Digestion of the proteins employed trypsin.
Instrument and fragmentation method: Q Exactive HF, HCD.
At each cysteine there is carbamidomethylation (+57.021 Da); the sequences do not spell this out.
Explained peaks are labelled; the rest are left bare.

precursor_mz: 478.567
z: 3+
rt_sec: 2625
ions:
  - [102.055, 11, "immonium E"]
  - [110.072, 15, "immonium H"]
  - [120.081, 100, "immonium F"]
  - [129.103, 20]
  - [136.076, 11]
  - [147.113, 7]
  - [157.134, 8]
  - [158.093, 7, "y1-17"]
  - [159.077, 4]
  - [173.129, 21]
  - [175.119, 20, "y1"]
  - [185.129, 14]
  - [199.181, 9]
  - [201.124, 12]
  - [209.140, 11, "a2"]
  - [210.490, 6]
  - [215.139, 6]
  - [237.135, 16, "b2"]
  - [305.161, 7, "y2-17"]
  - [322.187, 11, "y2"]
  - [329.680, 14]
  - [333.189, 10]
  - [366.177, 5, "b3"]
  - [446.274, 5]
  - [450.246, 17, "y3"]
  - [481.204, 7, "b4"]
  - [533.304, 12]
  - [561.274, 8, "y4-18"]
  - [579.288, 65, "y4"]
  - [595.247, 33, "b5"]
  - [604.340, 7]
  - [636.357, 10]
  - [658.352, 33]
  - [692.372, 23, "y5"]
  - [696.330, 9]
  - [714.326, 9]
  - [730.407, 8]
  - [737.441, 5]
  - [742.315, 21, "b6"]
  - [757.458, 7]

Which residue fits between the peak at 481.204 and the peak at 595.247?
Measured gap 114.043 versus residue mass 114.043: a match to asparagine (N).

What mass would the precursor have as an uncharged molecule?
1432.679 Da, i.e. (m/z − 1.00728) × 3.

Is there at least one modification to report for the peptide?
Modifications to report: none.

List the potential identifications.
{"HVEDNFIEQFR": 0.99}

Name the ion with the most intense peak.
m/z 120.081 is assigned as immonium F, that is, the immonium ion of phenylalanine.

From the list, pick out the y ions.
y1, y2, y3, y4 and y5.